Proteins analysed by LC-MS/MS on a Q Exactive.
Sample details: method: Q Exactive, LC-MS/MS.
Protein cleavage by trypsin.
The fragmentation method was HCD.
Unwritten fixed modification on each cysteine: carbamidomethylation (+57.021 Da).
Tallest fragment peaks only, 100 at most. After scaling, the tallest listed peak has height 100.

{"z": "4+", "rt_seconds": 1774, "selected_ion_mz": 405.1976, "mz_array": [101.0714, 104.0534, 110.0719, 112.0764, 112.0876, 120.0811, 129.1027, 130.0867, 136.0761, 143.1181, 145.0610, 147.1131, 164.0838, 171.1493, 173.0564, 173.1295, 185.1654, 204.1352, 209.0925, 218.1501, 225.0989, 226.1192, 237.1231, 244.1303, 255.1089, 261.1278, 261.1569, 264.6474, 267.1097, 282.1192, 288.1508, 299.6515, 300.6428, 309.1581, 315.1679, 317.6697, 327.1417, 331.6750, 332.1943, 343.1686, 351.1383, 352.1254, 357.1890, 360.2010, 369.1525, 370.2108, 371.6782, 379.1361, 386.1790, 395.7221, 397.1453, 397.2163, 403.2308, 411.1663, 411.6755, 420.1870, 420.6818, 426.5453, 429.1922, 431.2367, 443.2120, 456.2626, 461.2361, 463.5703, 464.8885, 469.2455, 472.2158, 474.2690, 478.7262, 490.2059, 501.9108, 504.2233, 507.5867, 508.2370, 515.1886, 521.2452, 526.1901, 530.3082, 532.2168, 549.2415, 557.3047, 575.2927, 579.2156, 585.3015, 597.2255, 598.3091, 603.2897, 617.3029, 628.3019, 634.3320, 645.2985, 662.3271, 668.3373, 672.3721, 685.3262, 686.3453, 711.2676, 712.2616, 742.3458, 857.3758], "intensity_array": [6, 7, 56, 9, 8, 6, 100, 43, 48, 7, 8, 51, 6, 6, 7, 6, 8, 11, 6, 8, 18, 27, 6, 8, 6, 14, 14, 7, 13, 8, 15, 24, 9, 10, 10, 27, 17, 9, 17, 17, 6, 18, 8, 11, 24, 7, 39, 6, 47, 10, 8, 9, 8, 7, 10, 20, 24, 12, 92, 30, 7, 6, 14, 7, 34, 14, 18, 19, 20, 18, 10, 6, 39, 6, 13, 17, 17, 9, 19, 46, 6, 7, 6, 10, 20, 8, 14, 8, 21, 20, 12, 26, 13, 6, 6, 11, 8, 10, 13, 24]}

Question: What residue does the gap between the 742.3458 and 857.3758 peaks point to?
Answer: The step is 115.0300; asparagine (N) with deamidation has residue mass 115.0269 and matches it.

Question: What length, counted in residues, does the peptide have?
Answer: 14 residues long.

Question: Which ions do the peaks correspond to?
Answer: 110.0719 is imm. H | 112.0876 is imm. R-NH3 | 129.1027 is y1-H2O | 130.0867 is y1-NH3 | 136.0761 is imm. Y | 145.0610 is internal GS | 147.1131 is y1 | 173.0564 is internal N[Deamidated]G | 225.0989 is internal SH | 244.1303 is y2-NH3 | 261.1569 is y2 | 267.1097 is internal HE | 282.1192 is internal GSH | 299.6515 is y5++ | 315.1679 is y3-NH3 | 332.1943 is y3 | 343.1686 is y6++ | 369.1525 is b3-NH3 | 371.6782 is y7++ | 386.1790 is b3 | 397.1453 is internal N[Deamidated]GSH | 411.1663 is internal GSHE | 420.1870 is y8-H2O++ | 420.6818 is y8-NH3++ | 429.1922 is y8++ | 461.2361 is y4 | 463.5703 is y12+++ | 478.7262 is y9++ | 501.9108 is y13+++ | 521.2452 is a4 | 532.2168 is b4-NH3 | 549.2415 is b4 | 634.3320 is a5 | 645.2985 is b5-NH3 | 662.3271 is b5 | 685.3262 is y6 | 742.3458 is y7 | 857.3758 is y8

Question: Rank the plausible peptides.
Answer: NDRYIVN[Deamidated]GSHEANK, probability 99%

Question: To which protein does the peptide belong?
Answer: Eukaryotic translation initiation factor 5 (EIF5, P55010), residues 71 to 84.

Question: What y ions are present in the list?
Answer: y1, y2, y3, y4, y5, y6, y7, y8, y9, y12 and y13.

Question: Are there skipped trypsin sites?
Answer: 1; cleavage was missed after R3.

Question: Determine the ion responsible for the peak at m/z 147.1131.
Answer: The ion y1 accounts for m/z 147.1131: the last residue (K), charge 1+.